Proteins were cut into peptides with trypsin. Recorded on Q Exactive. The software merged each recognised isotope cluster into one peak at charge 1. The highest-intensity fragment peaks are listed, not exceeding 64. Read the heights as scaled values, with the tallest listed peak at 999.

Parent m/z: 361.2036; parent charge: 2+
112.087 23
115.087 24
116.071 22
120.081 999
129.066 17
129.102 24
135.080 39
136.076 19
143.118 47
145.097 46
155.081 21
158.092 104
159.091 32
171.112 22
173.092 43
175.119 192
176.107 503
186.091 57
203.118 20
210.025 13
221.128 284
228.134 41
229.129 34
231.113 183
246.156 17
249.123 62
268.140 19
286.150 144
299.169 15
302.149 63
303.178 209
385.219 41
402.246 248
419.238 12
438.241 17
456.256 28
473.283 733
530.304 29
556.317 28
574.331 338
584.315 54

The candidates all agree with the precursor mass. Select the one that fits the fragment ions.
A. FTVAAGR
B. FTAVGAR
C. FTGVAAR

B
b and y ions that find a matching peak: 5 for A, 7 for B and 5 for C.

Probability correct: 99%
Assigned peaks: 175.119 (y1); 246.156 (y2); 303.178 (y3); 402.246 (y4); 473.283 (y5); 574.331 (y6); 249.123 (b2); 158.092 (y1-NH3); 229.129 (y2-NH3); 286.150 (y3-NH3); 385.219 (y4-NH3); 456.256 (y5-NH3); 556.317 (y6-H2O); 231.113 (b2-H2O); 302.149 (b3-H2O); 221.128 (a2); 129.066 (internal GA); 143.118 (internal AV-CO); 145.097 (internal TA-CO); 155.081 (internal TA-H2O); 171.112 (internal AV); 173.092 (internal TA); 228.134 (internal AVG); 299.169 (internal AVGA); 112.087 (immonium R-NH3); 120.081 (immonium F)